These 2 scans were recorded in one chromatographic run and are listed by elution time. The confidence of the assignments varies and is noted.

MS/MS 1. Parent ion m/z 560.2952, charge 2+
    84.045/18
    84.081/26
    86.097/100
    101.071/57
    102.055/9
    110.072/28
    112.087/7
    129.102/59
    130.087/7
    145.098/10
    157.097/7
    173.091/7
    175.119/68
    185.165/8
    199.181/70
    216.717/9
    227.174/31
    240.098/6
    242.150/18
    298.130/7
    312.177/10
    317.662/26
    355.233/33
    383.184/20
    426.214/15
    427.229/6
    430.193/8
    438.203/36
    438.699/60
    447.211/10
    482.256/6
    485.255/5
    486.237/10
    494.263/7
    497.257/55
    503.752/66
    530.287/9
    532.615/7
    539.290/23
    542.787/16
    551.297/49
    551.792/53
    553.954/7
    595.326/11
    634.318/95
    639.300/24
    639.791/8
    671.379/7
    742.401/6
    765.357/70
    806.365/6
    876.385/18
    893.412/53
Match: ILQMHANHR
Estimated confidence: 0.99
Fragment annotation:
    84.045/18 immonium Q-NH3
    84.081/26 ?
    86.097/100 immonium L/I
    101.071/57 immonium Q
    102.055/9 ?
    110.072/28 immonium H
    112.087/7 immonium R-NH3
    129.102/59 ?
    130.087/7 ?
    145.098/10 ?
    157.097/7 ?
    173.091/7 ?
    175.119/68 y1
    185.165/8 ?
    199.181/70 a2
    216.717/9 ?
    227.174/31 b2
    240.098/6 ?
    242.150/18 int. LQ
    298.130/7 ?
    312.177/10 y2
    317.662/26 y5^2
    355.233/33 b3
    383.184/20 y6^2
    426.214/15 ?
    427.229/6 ?
    430.193/8 ?
    438.203/36 ?
    438.699/60 y7-NH3^2
    447.211/10 y7^2
    482.256/6 ?
    485.255/5 ?
    486.237/10 ?
    494.263/7 ?
    497.257/55 y4
    503.752/66 y8^2
    530.287/9 ?
    532.615/7 ?
    539.290/23 ?
    542.787/16 ?
    551.297/49 ?
    551.792/53 ?
    553.954/7 ?
    595.326/11 ?
    634.318/95 y5
    639.300/24 ?
    639.791/8 ?
    671.379/7 ?
    742.401/6 ?
    765.357/70 y6
    806.365/6 ?
    876.385/18 y7-NH3
    893.412/53 y7

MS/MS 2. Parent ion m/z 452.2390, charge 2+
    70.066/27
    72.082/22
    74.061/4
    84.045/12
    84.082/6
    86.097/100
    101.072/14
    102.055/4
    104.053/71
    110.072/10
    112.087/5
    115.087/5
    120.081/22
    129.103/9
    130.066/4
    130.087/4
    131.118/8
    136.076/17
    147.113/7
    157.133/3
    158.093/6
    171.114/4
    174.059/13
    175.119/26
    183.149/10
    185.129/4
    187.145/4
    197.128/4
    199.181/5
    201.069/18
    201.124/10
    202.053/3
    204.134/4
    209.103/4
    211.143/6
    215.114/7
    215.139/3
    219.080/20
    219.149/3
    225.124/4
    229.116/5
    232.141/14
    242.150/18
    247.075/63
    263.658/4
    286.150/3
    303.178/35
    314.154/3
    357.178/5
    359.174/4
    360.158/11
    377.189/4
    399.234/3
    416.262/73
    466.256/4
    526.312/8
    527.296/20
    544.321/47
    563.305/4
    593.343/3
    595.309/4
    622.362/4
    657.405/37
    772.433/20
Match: no peptide assigned

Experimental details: The biological material was derived from Frankia alni ACN14a. Recorded for this sample: strain: ACN14a. Protease: trypsin. For these measurements the instrument was Q Exactive.